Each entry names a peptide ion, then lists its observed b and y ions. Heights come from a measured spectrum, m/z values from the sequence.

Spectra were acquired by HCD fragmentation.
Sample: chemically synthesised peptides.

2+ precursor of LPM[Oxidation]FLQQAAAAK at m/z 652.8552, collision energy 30
1191.619: 36 [y11];
1094.566: 89 [y10];
947.531: 131 [y9];
800.462: 138 [y8];
687.378: 132 [y7];
618.332: 71 [b5];
596.313: 999 [y11^2];
559.320: 49 [y6];
547.787: 84 [y10^2];
505.248: 57 [b4];
431.261: 31 [y5];
360.224: 44 [y4];
289.187: 54 [y3];
280.164: 32 [y6^2];
218.150: 102 [y2];
211.144: 212 [b2];
147.113: 262 [y1]

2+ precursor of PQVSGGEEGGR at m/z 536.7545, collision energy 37
975.449: 226 [y10];
847.390: 981 [y9];
748.322: 914 [y8];
661.290: 281 [y7];
604.269: 103 [y6];
418.204: 128 [y4];
325.187: 131 [b3];
289.162: 164 [y3];
226.119: 999 [b2];
175.119: 98 [y1]

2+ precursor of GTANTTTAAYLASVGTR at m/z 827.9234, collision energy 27
1496.770: 15 [y15];
1425.733: 82 [y14];
1311.690: 345 [y13];
1210.643: 829 [y12];
1136.558: 15 [b12];
1109.595: 999 [y11];
1065.521: 29 [b11];
1008.547: 857 [y10];
952.437: 31 [b10];
937.510: 972 [y9];
866.473: 825 [y8];
789.374: 44 [b9];
718.337: 46 [b8];
713.370: 11 [y14^2];
703.410: 474 [y7];
647.299: 38 [b7];
590.326: 431 [y6];
546.252: 59 [b6];
519.289: 363 [y5];
445.204: 158 [b5];
432.257: 116 [y4];
344.156: 88 [b4];
333.188: 235 [y3];
276.167: 44 [y2];
230.114: 11 [b3];
175.119: 35 [y1];
159.076: 60 [b2]

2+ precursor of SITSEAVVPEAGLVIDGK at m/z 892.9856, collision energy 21
1483.800: 17 [y15];
1396.768: 23 [y14];
1353.726: 18 [b14];
1267.726: 100 [y13];
1196.688: 141 [y12];
1097.620: 324 [y11];
998.552: 999 [y10];
787.420: 222 [b8];
772.456: 22 [y8];
742.404: 20 [y15^2];
701.419: 21 [y7];
688.351: 213 [b7];
589.283: 98 [b6];
531.314: 13 [y5];
518.246: 36 [b5];
432.245: 38 [y4];
319.161: 38 [y3];
302.171: 22 [b3];
204.134: 18 [y2];
201.123: 25 [b2]

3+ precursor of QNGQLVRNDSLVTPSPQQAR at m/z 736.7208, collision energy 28
1324.697: 41 [b12];
1225.628: 39 [b11];
983.527: 262 [y9];
890.987: 35 [y16^2];
884.458: 396 [y8];
783.411: 999 [y7];
713.376: 94 [b13^2];
686.358: 29 [y6];
613.318: 177 [b11^2];
599.326: 231 [y5];
556.776: 137 [b10^2];
442.733: 161 [y8^2];
392.209: 226 [y7^2];
300.167: 74 [y5^2];
243.109: 41 [b2];
175.119: 91 [y1]

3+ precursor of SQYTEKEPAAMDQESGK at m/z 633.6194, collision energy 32
1419.642: 13 [y13];
1290.599: 37 [y12];
1162.505: 123 [y11];
1105.516: 48 [b10];
1034.479: 433 [b9];
1033.462: 723 [y10];
936.409: 157 [y9];
866.389: 350 [b7];
865.372: 411 [y8];
848.362: 63 [b15^2];
842.380: 297 [y15^2];
794.335: 383 [y7];
760.849: 112 [y14^2];
737.346: 14 [b6];
710.325: 43 [y13^2];
663.294: 453 [y6];
645.803: 92 [y12^2];
609.251: 26 [b5];
553.262: 21 [b10^2];
548.267: 205 [y5];
517.743: 116 [b9^2];
517.235: 201 [y10^2];
482.225: 49 [b8^2];
480.209: 41 [b4];
433.698: 12 [b7^2];
433.190: 16 [y8^2];
420.209: 112 [y4];
397.671: 51 [y7^2];
379.161: 97 [b3];
369.177: 64 [b6^2];
291.166: 251 [y3];
216.098: 999 [b2];
204.134: 84 [y2];
147.113: 47 [y1]

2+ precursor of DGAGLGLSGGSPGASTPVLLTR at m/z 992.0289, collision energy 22
1808.939: 7 [b21];
1707.891: 22 [b20];
1594.807: 23 [b19];
1569.859: 118 [y17];
1512.838: 48 [y16];
1481.723: 28 [b18];
1399.754: 384 [y15];
1312.722: 292 [y14];
1285.602: 72 [b16];
1255.700: 120 [y13];
1198.679: 143 [y12];
1184.554: 36 [b15];
1111.647: 999 [y11];
1097.522: 77 [b14];
1026.485: 23 [b13];
1014.594: 49 [y10];
969.464: 15 [b12];
957.573: 48 [y9];
934.515: 25 [y21^2];
906.005: 55 [y20^2];
886.536: 203 [y8];
872.411: 623 [b11];
870.486: 187 [y19^2];
841.975: 88 [y18^2];
799.504: 124 [y7];
785.433: 190 [y17^2];
756.923: 41 [y16^2];
728.357: 83 [b9];
698.456: 487 [y6];
671.336: 275 [b8];
656.865: 6 [y14^2];
601.403: 11 [y5];
599.843: 6 [y12^2];
584.304: 465 [b7];
502.335: 219 [y4];
471.220: 193 [b6];
414.198: 255 [b5];
389.251: 288 [y3];
301.114: 117 [b4];
276.167: 338 [y2];
244.093: 20 [b3];
175.119: 121 [y1];
173.056: 5 [b2]

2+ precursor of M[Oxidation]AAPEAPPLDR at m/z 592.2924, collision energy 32
1036.542: 20 [y10];
965.505: 93 [y9];
894.468: 999 [y8];
797.415: 53 [y7];
668.373: 165 [y6];
597.336: 224 [y5];
587.249: 13 [b6];
516.212: 9 [b5];
500.283: 23 [y4];
483.256: 23 [y9^2];
447.738: 137 [y8^2];
403.230: 2 [y3];
387.170: 3 [b4];
334.690: 1 [y6^2];
299.171: 18 [y5^2];
290.117: 395 [b3];
219.080: 629 [b2];
175.119: 74 [y1]

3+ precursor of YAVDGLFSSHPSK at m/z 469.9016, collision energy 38
1074.521: 150 [y10];
959.495: 67 [y9];
789.389: 346 [y7];
766.377: 70 [b7];
642.321: 317 [y6];
555.289: 119 [y5];
468.257: 106 [y4];
331.198: 605 [y3];
235.108: 347 [b2];
234.145: 165 [y2];
147.113: 999 [y1]

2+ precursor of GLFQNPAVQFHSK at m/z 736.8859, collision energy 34
1027.532: 249 [y9];
913.489: 999 [y8];
816.436: 68 [y7];
745.399: 82 [y6];
646.331: 259 [y5];
518.272: 248 [y4];
457.248: 87 [y8^2];
371.204: 296 [y3];
318.181: 163 [b3];
234.145: 82 [y2];
171.113: 207 [b2];
147.113: 483 [y1]

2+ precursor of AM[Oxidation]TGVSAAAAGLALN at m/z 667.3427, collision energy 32
1088.541: 107 [b13];
1017.503: 133 [b12];
904.419: 725 [b11];
847.398: 100 [b10];
776.361: 191 [b9];
705.324: 142 [b8];
634.286: 77 [b7];
563.249: 46 [b6];
558.325: 72 [y6];
487.287: 20 [y5];
476.217: 154 [b5];
377.149: 64 [b4];
320.127: 70 [b3];
317.182: 106 [y3];
246.145: 708 [y2];
219.080: 206 [b2];
133.061: 999 [y1]